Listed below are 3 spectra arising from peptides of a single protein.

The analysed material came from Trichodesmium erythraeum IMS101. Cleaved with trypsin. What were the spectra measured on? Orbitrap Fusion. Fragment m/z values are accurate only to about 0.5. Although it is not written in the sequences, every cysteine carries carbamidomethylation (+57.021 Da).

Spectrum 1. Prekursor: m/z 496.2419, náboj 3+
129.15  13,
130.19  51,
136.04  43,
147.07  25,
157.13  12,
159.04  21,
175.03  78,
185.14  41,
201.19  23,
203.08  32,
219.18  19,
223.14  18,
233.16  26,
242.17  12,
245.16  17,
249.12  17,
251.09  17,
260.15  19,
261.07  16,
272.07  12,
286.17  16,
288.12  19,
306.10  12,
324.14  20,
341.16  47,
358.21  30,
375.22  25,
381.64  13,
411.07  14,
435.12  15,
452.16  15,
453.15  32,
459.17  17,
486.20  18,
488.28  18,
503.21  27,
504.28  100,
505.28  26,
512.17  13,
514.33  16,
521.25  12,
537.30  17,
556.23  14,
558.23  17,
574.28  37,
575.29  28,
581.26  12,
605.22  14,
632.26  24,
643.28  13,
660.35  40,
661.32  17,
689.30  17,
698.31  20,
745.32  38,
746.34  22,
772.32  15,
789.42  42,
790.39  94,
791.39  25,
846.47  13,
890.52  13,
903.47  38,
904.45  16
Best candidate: MEWHITDAQSLR, probability 0.99
Matched peaks: y7 = 790.39, y1 = 175.03, y8 = 903.47, y5 = 574.28, y3-NH3 = 358.21, y4 = 503.21, a2 = 233.16, y3 = 375.22, y7 M+1 = 791.39, imm. W = 159.04, y2 = 288.12, y4-NH3 = 486.20, y6 = 689.30, y8 M+1 = 904.45, y8++ = 452.16, a4 or y5-H2O = 556.23, y9++ = 521.25

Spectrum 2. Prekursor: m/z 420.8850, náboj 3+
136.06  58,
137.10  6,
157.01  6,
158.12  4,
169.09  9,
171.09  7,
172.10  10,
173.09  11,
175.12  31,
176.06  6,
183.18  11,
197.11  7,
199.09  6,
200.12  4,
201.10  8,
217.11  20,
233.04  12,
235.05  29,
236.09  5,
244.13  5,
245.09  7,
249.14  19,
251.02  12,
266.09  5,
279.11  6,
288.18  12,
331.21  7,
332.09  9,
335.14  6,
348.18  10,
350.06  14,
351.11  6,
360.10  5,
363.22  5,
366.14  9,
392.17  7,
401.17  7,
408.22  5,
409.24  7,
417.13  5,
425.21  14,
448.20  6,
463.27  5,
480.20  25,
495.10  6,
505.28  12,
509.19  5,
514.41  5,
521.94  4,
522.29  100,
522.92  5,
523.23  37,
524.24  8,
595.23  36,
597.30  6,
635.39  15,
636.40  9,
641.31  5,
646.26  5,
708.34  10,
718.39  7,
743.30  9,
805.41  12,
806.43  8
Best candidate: LYDSM(+15.99)IPHIR, probability 0.99
Matched peaks: y4 = 522.29, imm. Y = 136.06, y1 = 175.12, a2 = 249.14, y5 = 635.39, y3 = 425.21, y2 = 288.18, y4-NH3 = 505.28, b3 = 392.17, y3-NH3 = 408.22

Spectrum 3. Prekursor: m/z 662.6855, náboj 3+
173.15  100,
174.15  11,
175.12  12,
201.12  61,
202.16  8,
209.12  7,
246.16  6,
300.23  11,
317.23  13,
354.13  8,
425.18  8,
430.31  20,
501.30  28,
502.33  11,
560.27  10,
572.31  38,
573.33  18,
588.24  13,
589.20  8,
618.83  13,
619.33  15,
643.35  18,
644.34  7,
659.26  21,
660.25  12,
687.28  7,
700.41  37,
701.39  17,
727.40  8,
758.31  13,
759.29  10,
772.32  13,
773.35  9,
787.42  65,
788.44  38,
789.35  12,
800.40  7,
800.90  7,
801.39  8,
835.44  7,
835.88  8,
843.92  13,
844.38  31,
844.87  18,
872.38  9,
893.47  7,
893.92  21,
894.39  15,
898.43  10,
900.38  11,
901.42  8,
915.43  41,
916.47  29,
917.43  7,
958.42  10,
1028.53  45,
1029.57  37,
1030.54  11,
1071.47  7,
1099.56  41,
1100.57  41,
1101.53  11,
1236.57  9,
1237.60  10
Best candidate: SLVSFSEHALQSGAAALAAR, probability 0.99
Matched peaks: a2 = 173.15, y9 = 787.42, b2 = 201.12, y11 = 1028.53, y10 = 915.43, y12 = 1099.56, y9 M+1 = 788.44, y6 = 572.31, y11 M+1 = 1029.57, y8 = 700.41, y17++ = 844.38, y10 M+1 = 916.47, y5 = 501.30, y18++ = 893.92, y4 = 430.31, y6 M+1 = 573.33, y7 = 643.35, y8 M+1 = 701.39, y13++ = 619.33, y3 = 317.23, y1 = 175.12, y5 M+1 = 502.33, b3 = 300.23, b9 = 958.42, y13 = 1236.57, b10 = 1071.47, y16++ = 800.90, y7 M+1 = 644.34, y2 = 246.16

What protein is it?
Precorrin-8X methylmutase (Tery_3745, Q10Y76).

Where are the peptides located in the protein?
MEWHITDAQSLR (1-12), SLVSFSEHALQSGAAALAAR (45-64), LYDSMIPHIR (166-175).

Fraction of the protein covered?
Residue count: 42 covered of 208 total (20%).